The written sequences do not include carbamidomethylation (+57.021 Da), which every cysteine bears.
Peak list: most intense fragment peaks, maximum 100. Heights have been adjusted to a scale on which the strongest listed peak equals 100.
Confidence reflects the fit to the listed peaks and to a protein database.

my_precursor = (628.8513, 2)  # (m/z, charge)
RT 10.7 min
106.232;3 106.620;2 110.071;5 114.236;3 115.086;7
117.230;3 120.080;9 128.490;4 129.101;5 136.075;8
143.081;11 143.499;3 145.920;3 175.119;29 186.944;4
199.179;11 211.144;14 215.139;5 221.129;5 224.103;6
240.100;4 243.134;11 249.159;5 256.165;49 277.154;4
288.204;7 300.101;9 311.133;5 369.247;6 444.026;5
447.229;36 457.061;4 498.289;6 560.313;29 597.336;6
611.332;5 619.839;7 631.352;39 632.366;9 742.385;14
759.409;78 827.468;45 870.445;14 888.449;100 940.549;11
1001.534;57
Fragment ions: 175.119 -> y1, 447.229 -> y4, 560.313 -> y5, 631.352 -> y6, 759.409 -> y7, 888.449 -> y8, 1001.534 -> y9, 143.081 -> b2, 256.165 -> b3, 369.247 -> b4, 498.289 -> b5, 742.385 -> y7-NH3, 870.445 -> y8-H2O, 115.086 -> a2, 619.839 -> precursor-H2O++, 215.139 -> int(LE-CO), 243.134 -> int(LE)
Best hit: AALLEQALSNAR, probability 0.99
Modified residues: none
Calculated mass: 1255.6884 Da
Mass error: -0.3 ppm
Share of listed intensity explained: 70%
Cleavages seen: 8 of 11
Residues the ladder does not order: S9-A11

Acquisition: The proteins were cleaved with trypsin. Which instrument? Orbitrap Fusion Lumos.